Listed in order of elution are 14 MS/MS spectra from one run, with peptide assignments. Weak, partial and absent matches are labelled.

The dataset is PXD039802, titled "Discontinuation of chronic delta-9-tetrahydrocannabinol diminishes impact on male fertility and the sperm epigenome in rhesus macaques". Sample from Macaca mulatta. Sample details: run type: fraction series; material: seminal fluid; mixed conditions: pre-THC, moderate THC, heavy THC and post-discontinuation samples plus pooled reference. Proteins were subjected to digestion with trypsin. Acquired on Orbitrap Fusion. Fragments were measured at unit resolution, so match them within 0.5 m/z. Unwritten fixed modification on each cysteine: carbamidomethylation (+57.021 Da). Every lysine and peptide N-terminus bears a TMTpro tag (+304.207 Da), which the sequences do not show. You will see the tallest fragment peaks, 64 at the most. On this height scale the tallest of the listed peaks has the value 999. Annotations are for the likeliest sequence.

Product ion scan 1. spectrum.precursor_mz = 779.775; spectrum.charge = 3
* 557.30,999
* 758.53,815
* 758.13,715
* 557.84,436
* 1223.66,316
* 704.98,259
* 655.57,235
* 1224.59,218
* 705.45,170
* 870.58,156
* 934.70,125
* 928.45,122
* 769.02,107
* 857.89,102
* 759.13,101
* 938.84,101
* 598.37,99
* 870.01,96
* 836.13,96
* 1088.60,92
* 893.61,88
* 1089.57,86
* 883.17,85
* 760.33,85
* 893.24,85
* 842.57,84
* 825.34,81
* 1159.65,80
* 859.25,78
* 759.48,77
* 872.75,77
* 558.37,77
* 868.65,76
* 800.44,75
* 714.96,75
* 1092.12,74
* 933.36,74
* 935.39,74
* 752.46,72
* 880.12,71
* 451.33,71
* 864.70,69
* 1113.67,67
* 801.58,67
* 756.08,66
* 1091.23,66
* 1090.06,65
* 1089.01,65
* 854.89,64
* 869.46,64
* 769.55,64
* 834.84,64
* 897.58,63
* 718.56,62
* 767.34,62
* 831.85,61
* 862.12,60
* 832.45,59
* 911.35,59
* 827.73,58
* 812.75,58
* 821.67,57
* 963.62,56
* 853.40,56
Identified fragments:
451.33 → y1
557.30 → b4++
598.37 → y2
655.57 → b6++
704.98 → b7++
769.02 → b8++
870.01 → b10++
928.45 → y5
934.70 → b11-H2O++
1113.67 → b4
1223.66 → y8
1224.59 → y8 isotope
Peptide candidates:
#1 KFNDPVVQSDM[Oxidation]K as its M+1 isotope - 0.99
Share of listed intensity explained: 32%

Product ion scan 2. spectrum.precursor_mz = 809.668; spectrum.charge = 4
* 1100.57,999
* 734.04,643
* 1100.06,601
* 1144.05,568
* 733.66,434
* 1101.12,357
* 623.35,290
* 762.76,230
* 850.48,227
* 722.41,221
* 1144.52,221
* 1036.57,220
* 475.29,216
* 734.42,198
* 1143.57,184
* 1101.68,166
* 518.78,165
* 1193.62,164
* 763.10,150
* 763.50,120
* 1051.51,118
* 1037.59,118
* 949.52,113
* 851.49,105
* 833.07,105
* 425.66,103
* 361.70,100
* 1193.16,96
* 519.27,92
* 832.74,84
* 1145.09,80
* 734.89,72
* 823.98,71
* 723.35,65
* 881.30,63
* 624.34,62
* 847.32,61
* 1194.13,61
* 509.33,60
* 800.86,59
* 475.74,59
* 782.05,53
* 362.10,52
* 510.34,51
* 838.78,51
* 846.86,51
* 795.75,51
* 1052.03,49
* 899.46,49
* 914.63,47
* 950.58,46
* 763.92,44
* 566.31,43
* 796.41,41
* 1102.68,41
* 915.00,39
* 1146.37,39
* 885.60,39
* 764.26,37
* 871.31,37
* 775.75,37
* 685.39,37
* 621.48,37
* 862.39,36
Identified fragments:
361.70 → b5++
475.29 → b7++
509.33 → b2
518.78 → b8++
566.31 → b3
623.35 → b4
624.34 → b4 isotope
722.41 → b5
723.35 → b5 isotope
734.04 → y18+++
762.76 → y19+++
850.48 → b6
851.49 → b6 isotope
949.52 → b7
950.58 → b7 isotope
1036.57 → b8
1037.59 → b8 isotope
1051.51 → y17++
1100.06 → y18++
1144.05 → y19++
1144.52 → b20-H2O++
1193.16 → y20++
Peptide candidates:
#1 GFGGVQVSPPNENVAIHNPSRPWWER as its M+1 isotope - 0.90
Share of listed intensity explained: 50%

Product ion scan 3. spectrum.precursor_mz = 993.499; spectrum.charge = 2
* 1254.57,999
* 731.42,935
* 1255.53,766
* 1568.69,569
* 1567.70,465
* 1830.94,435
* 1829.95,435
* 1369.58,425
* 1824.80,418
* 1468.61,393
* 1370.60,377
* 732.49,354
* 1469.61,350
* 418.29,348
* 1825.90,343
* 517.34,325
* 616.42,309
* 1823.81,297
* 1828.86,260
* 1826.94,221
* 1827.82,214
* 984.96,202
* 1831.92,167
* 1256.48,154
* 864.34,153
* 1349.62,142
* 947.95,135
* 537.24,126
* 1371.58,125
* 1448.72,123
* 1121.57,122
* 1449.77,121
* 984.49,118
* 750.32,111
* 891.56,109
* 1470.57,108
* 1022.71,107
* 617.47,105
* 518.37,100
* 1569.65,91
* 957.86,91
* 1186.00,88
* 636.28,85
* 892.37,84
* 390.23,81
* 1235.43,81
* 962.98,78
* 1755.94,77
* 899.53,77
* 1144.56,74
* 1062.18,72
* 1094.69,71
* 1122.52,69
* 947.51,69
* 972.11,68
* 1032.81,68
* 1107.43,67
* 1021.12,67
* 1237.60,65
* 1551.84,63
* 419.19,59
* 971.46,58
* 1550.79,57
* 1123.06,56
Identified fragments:
390.23 → a1
418.29 → b1
517.34 → b2
518.37 → b2 isotope
537.24 → y4
616.42 → b3
617.47 → b3 isotope
636.28 → y5
731.42 → b4
732.49 → b4 isotope
750.32 → y6
864.34 → y7
891.56 → b5
984.96 → p-NH3++
1094.69 → y9
1121.57 → b7
1122.52 → b7 isotope
1237.60 → y10-NH3
1254.57 → y10
1255.53 → y10 isotope
1349.62 → b9
1369.58 → y11
1370.60 → y11 isotope
1448.72 → b10
1449.77 → b10 isotope
1468.61 → y12
1469.61 → y12 isotope
1550.79 → y13-NH3
1551.84 → y13-NH3 isotope
1567.70 → y13
Peptide candidates:
#1 LVVDCVMNNVTCTR as its M+1 isotope - 0.99
Share of listed intensity explained: 59% | Organism: Macaca mulatta

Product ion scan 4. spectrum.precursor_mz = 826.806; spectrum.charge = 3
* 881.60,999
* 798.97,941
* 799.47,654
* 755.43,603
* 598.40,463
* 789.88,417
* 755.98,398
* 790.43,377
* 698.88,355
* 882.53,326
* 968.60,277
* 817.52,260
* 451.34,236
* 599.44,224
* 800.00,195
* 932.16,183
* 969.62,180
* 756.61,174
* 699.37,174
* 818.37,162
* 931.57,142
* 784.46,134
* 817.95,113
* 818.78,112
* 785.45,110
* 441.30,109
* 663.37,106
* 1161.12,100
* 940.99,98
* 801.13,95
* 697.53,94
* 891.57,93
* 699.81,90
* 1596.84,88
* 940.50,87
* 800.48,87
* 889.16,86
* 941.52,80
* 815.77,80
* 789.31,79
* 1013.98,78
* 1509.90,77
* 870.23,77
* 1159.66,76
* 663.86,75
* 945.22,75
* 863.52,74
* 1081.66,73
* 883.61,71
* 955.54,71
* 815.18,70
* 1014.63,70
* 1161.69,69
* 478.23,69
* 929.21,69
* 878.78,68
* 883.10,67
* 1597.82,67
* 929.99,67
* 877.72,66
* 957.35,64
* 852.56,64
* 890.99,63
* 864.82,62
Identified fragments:
441.30 → y5++
451.34 → y1
478.23 → b5++
598.40 → y2 or b2
663.37 → b8++
697.53 → y3
698.88 → b9++
755.43 → b10++
784.46 → y4
789.88 → b11-H2O++
798.97 → b11++
863.52 → y5-H2O
881.60 → y5
882.53 → y5 isotope
890.99 → b13++
931.57 → b14-H2O++ or y14-H2O++
940.50 → y14++ or b14++
955.54 → b5
968.60 → y6
969.62 → y6 isotope
1013.98 → b15++
1081.66 → y7
1509.90 → b10
1596.84 → b11
1597.82 → b11 isotope
Peptide candidates:
#1 HRLEDIEQALSPSVFK as its M+1 isotope - 0.99
Share of listed intensity explained: 54%

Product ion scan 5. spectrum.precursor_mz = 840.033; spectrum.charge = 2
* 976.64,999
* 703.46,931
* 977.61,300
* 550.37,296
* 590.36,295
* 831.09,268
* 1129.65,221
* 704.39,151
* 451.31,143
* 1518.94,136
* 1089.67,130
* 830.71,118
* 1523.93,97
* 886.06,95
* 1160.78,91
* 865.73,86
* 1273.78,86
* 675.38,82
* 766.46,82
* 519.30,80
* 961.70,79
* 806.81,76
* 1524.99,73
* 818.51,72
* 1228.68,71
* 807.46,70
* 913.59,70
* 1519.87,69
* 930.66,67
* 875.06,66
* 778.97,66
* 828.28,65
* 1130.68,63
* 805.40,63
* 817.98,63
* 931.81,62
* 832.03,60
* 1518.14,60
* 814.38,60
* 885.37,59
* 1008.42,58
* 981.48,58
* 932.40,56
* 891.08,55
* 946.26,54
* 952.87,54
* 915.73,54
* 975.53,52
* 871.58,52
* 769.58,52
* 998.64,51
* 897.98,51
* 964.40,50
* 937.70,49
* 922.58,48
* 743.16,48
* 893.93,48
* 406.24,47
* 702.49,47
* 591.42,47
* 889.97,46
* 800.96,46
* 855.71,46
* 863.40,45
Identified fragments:
406.24 → b1
451.31 → y1
519.30 → b2
550.37 → y2
590.36 → b3
591.42 → b3 isotope
675.38 → a4
703.46 → b4
704.39 → b4 isotope
766.46 → y4
831.09 → p-H2O++
913.59 → b6
976.64 → y6
977.61 → y6 isotope
1089.67 → y7
1129.65 → b8
1130.68 → b8 isotope
1160.78 → y8
1228.68 → b9
1273.78 → y9
Peptide candidates:
#1 TLAIPLTDVK - 0.99
Share of listed intensity explained: 62% | Peptide ends: one end was not made by the enzyme

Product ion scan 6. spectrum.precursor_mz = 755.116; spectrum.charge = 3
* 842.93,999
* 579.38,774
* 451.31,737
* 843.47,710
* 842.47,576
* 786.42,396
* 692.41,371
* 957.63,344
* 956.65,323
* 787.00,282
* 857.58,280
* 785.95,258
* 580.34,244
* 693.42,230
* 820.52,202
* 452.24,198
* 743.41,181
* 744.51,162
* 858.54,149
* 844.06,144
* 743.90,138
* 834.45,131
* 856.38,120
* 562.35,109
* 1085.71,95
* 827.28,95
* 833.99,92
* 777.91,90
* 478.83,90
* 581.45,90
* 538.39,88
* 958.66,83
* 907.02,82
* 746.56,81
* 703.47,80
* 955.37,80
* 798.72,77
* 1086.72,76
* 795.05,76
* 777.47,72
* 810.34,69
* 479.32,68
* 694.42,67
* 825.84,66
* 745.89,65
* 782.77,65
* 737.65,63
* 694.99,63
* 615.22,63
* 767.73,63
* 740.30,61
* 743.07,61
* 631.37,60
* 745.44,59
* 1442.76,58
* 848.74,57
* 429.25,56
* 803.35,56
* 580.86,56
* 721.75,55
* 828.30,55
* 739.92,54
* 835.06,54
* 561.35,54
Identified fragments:
451.31 → y1
452.24 → y1 isotope
478.83 → b6++
561.35 → y2-H2O
562.35 → y2-NH3
579.38 → y2
580.34 → y2 isotope
631.37 → b3
692.41 → y3
703.47 → y9++
786.42 → b11++
820.52 → y4
842.93 → b12++
857.58 → b5
858.54 → b5 isotope
956.65 → b6
1085.71 → b7
1086.72 → b7 isotope
1442.76 → b10
Peptide candidates:
#1 VNILLVENDQQLQK as its M+1 isotope - 0.99
Share of listed intensity explained: 49%

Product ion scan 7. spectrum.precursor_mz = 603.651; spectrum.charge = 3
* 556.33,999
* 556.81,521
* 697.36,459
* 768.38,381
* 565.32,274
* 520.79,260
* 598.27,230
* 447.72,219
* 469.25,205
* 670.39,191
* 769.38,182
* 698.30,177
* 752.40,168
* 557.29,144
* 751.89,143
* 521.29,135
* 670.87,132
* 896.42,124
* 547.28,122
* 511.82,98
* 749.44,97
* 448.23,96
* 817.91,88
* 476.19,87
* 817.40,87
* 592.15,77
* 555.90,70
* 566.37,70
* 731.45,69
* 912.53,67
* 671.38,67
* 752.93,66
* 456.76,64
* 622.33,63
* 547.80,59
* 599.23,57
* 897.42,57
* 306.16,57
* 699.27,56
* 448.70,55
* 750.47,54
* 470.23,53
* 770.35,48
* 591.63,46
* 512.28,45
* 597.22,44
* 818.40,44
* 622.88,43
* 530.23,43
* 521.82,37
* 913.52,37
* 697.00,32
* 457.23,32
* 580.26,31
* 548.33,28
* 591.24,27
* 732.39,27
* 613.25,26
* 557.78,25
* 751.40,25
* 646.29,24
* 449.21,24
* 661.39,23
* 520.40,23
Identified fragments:
306.16 → y2
469.25 → y3
470.23 → y3 isotope
511.82 → b6-H2O++
520.79 → b6++
530.23 → y8++
547.28 → b7-H2O++ or b2-H2O
556.33 → b7++
565.32 → b2
566.37 → b2 isotope
580.26 → y4-H2O
598.27 → y4
599.23 → y4 isotope
622.33 → y10++
697.36 → y5
698.30 → y5 isotope
731.45 → b4-H2O
732.39 → b4-H2O isotope
749.44 → b4
750.47 → b4 isotope
752.40 → b10++
768.38 → y6
769.38 → y6 isotope
817.91 → b11++
896.42 → y7
897.42 → y7 isotope
912.53 → b5
913.52 → b5 isotope
Peptide candidates:
#1 FLPSYQAVEYMR as its M+1 isotope - 0.99
Share of listed intensity explained: 61% | Organism: Macaca mulatta

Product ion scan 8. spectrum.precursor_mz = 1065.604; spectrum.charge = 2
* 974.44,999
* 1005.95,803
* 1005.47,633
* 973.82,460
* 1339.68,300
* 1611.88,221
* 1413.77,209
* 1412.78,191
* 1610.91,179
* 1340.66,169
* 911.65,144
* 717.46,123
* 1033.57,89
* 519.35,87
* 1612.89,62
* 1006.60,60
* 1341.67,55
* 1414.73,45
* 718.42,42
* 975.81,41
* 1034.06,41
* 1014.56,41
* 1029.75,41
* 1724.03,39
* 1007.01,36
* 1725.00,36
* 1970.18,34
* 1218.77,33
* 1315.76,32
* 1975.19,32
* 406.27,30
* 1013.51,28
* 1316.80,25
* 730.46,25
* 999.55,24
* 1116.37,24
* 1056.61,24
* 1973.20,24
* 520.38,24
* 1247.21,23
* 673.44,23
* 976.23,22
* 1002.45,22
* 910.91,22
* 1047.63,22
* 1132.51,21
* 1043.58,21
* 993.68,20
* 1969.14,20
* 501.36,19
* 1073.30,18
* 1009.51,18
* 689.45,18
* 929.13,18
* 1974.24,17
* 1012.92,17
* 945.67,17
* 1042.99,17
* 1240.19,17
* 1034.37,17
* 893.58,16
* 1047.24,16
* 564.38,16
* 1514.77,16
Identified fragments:
406.27 → b1
501.36 → b2-H2O
519.35 → b2
520.38 → b2 isotope
717.46 → b4
718.42 → b4 isotope
730.46 → y6
911.65 → b6
1315.76 → y11
1316.80 → y11 isotope
1412.78 → y12
1413.77 → y12 isotope
1610.91 → y14
1611.88 → y14 isotope
1724.03 → y15
1725.00 → y15 isotope
Peptide candidates:
#1 TLPTPPPEVYPTMLLR as its M+1 isotope - 0.75

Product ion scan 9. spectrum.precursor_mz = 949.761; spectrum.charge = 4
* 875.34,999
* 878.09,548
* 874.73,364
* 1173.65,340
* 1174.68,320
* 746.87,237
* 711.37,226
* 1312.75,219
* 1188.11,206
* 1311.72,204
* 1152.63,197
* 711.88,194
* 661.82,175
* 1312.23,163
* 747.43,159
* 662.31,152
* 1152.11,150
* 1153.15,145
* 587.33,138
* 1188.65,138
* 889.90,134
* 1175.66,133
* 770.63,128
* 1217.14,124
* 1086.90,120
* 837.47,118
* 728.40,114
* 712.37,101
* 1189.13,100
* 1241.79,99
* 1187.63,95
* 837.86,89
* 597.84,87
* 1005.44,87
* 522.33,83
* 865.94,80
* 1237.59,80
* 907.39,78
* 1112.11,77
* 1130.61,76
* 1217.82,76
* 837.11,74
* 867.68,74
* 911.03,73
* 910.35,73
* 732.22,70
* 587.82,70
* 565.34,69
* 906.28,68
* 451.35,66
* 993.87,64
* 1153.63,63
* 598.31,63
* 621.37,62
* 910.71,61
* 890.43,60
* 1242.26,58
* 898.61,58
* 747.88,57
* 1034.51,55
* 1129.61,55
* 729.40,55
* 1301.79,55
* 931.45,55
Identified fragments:
587.33 → y11++
597.84 → b7++
661.82 → b8++
711.37 → b9++
746.87 → b10++
837.47 → b17+++
874.73 → b18+++
906.28 → y8
1005.44 → y9
1152.11 → y19++
1173.65 → y11
1188.11 → y20++
1311.72 → b18++
Peptide candidates:
#1 AYYHLLEQVAPKGDEEGIPAVVIDM[Oxidation]SGLR as its M+1 isotope - 0.85
Share of listed intensity explained: 27%

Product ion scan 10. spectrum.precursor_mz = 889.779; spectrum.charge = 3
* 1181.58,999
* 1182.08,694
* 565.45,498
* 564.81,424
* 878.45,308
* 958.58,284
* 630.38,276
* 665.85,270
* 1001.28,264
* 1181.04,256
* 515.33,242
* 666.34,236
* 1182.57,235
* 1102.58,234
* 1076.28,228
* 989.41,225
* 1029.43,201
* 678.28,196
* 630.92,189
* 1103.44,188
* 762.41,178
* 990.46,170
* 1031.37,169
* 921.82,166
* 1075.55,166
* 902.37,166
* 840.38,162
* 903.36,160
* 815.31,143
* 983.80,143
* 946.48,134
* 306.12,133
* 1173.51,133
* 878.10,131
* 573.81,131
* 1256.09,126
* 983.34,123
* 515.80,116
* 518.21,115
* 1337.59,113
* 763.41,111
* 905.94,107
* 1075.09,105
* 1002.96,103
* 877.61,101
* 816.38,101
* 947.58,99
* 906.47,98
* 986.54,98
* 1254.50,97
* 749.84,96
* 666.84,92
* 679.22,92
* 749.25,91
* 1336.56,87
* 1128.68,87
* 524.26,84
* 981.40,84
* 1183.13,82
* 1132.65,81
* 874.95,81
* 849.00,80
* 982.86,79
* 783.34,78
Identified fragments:
306.12 → y2
518.21 → y4
665.85 → b10++
678.28 → y5
679.22 → y5 isotope
762.41 → b4
763.41 → b4 isotope
783.34 → b12++
815.31 → y6
902.37 → y7
946.48 → b6
947.58 → b6 isotope
989.41 → y8
990.46 → y8 isotope
1075.09 → b17++
1102.58 → y9
1103.44 → y9 isotope
1128.68 → b8-H2O
1173.51 → y10
1181.58 → b19++
1336.56 → y11
Peptide candidates:
#1 EEAQLATVLAYALSSHCPDMR as its M+1 isotope - 0.99
Share of listed intensity explained: 34% | Organism: Macaca mulatta

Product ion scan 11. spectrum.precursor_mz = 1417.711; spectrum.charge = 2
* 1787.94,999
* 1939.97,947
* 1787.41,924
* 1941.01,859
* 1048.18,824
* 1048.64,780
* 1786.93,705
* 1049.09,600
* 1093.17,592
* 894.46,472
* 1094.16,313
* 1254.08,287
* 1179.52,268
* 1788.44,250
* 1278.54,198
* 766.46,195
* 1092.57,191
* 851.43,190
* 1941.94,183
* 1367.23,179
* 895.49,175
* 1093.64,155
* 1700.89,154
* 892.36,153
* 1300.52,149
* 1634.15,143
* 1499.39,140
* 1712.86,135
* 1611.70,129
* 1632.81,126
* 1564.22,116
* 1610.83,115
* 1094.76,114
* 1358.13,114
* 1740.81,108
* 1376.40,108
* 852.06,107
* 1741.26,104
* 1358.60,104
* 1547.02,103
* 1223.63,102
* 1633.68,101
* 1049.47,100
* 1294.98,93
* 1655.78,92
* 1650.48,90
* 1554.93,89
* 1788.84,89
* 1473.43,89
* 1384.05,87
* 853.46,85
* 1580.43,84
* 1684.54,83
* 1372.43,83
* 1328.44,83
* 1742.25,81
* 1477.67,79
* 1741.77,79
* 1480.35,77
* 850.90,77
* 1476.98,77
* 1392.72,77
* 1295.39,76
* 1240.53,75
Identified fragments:
766.46 → b4
892.36 → y8
894.46 → b5
895.49 → b5 isotope
1179.52 → y10
1223.63 → b8
1278.54 → y11
1610.83 → y14
1611.70 → y14 isotope
1939.97 → y17
1941.01 → y17 isotope
Peptide candidates:
#1 ANLYQPMTGFQVTWAEVTTESR as its M+1 isotope - 0.85
Share of listed intensity explained: 25%

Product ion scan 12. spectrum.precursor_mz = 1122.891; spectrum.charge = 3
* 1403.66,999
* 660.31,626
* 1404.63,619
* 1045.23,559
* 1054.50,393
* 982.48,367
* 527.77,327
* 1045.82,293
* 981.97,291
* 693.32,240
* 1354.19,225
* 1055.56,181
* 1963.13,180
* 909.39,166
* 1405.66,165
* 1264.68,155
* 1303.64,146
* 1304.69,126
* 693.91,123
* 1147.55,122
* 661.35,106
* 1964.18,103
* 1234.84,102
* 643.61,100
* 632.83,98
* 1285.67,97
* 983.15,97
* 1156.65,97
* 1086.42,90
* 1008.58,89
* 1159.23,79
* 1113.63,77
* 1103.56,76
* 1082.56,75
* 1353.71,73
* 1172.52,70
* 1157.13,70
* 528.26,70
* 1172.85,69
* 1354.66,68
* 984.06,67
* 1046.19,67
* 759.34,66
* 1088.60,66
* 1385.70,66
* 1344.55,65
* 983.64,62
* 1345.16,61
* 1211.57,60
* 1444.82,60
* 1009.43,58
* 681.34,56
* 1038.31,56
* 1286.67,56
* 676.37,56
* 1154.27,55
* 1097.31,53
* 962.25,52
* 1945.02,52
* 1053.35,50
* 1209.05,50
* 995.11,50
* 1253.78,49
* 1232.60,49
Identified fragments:
527.77 → y9++
632.83 → y11++
660.31 → y5
661.35 → y5 isotope
676.37 → y12++
759.34 → y6
982.48 → y18++
1054.50 → y9
1055.56 → y9 isotope
1082.56 → y20++
1147.55 → b18-H2O++
1156.65 → b18++
1253.78 → b20++
1264.68 → y11
1353.71 → b22++
1385.70 → b9-H2O
1403.66 → b9
1404.63 → b9 isotope
1945.02 → y18-H2O
1963.13 → y18
1964.18 → y18 isotope
Peptide candidates:
#1 MPM[Oxidation]WSSYTVPQLGDTSPLPPTVPDCLR as its M+1 isotope - 0.60
#2 M[Oxidation]PMWSSYTVPQLGDTSPLPPTVPDCLR as its M+1 isotope - 0.25
Too few site-determining ions to place the modification firmly.

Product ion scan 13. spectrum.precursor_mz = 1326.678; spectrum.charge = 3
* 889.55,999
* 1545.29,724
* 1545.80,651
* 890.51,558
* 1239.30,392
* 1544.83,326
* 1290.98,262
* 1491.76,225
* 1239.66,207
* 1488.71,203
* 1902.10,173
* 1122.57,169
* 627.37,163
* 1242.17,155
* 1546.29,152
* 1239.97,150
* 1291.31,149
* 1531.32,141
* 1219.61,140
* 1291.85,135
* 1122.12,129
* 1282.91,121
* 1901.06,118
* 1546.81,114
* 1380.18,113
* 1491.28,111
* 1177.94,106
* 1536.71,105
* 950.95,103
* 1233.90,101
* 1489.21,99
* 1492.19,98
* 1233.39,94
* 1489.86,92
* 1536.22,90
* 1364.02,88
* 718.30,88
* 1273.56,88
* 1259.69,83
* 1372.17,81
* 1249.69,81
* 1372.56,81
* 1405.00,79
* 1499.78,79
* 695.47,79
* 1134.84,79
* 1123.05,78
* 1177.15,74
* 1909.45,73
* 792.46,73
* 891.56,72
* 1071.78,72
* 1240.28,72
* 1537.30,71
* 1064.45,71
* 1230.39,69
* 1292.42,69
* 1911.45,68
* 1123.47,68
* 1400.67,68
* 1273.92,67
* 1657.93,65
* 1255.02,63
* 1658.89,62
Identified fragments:
695.47 → y3
718.30 → b4
792.46 → y4
889.55 → y5
890.51 → y5 isotope
1064.45 → b13++
1177.94 → b15++
1219.61 → y8
1233.39 → b16-H2O++ or b24-H2O+++
1239.30 → b24+++
1242.17 → b16++
1380.18 → b18++
1488.71 → b20++
1536.22 → b21-H2O++
1545.29 → b21++
1902.10 → b11
Peptide candidates:
#1 NSPDTN[Deamidated]KYEGWPELLEM[Oxidation]EGCLPPKPF - 0.35
#2 N[Deamidated]SPDTNKYEGWPELLEM[Oxidation]EGCLPPKPF - 0.15
#3 NSPDTNKYEGWPELLEM[Oxidation]EGCLPPKPF as its M+1 isotope - 0.10

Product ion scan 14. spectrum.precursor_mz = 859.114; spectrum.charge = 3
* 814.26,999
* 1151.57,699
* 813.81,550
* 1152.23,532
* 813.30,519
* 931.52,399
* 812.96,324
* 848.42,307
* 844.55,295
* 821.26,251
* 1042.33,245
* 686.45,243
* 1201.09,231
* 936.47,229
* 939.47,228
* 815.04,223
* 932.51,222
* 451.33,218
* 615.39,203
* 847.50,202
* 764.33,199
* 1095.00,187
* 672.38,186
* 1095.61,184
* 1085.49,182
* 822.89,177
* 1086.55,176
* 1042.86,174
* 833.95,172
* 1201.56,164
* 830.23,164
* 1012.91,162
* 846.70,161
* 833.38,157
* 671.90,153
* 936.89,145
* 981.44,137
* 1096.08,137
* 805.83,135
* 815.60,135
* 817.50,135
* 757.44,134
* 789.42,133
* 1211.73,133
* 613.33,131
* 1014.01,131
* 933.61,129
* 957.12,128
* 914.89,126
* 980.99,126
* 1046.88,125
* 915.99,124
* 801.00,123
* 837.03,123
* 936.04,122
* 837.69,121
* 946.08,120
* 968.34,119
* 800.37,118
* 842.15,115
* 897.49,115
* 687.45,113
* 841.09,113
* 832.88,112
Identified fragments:
615.39 → y5
686.45 → y6
687.45 → y6 isotope
757.44 → y7
813.30 → b12-H2O++
844.55 → y8
931.52 → y9
932.51 → y9 isotope
939.47 → b5-H2O
1085.49 → b6 or b18-H2O++
1151.57 → b19++
Peptide candidates:
#1 YVCMVQTGVDSVSSAADLIVR as its M+1 isotope - 0.50
#2 YVCMVQ[Deamidated]TGVDSVSSAADLIVR - 0.35
Either deamidation, or the instrument picked a heavier isotope.